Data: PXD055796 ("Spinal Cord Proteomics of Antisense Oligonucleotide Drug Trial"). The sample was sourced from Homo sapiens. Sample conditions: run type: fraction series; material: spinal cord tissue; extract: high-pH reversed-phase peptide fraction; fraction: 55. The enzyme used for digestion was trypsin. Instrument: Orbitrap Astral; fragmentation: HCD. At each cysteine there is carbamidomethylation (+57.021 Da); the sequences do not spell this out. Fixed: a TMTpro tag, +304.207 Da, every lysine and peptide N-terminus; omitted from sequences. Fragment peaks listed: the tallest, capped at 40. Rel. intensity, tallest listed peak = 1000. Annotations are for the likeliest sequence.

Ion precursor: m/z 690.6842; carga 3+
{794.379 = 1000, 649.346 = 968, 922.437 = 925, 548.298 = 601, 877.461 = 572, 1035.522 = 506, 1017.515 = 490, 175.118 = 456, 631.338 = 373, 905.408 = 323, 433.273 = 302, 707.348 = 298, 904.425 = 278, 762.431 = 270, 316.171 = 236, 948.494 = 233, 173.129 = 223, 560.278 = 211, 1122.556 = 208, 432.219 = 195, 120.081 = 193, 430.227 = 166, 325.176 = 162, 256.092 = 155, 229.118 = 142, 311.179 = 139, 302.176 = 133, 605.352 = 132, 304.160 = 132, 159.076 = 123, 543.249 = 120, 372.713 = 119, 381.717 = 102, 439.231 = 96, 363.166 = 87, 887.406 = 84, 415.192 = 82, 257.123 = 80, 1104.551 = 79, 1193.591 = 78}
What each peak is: 175.118 (y1), 304.160 (y2), 432.219 (y3), 560.278 (y4), 707.348 (y5), 794.379 (y6), 922.437 (y7), 1122.556 (y9), 1193.591 (y10), 433.273 (b1), 548.298 (b2), 649.346 (b3), 762.431 (b4), 877.461 (b5), 948.494 (b6), 1035.522 (b7), 415.192 (y3-NH3), 543.249 (y4-NH3), 904.425 (y7-H2O), 905.408 (y7-NH3), 1104.551 (y9-H2O), 631.338 (b3-H2O), 1017.515 (b7-H2O), 159.076 (internal-AS), 229.118 (internal-LD), 257.123 (internal-QQ), 363.166 (internal-QSF), 120.081 (immonium F)
Candidate: QDTLDASLQSFQQER
ID confidence: very strong
Calculated monoisotopic mass: 2069.0350 Da | Intensity explained: 84% | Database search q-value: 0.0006 | Protein match: Spectrin alpha chain, erythrocytic 1 (SPTA1, P02549) | Protein positions: 1970-1984 | Taxon: Homo sapiens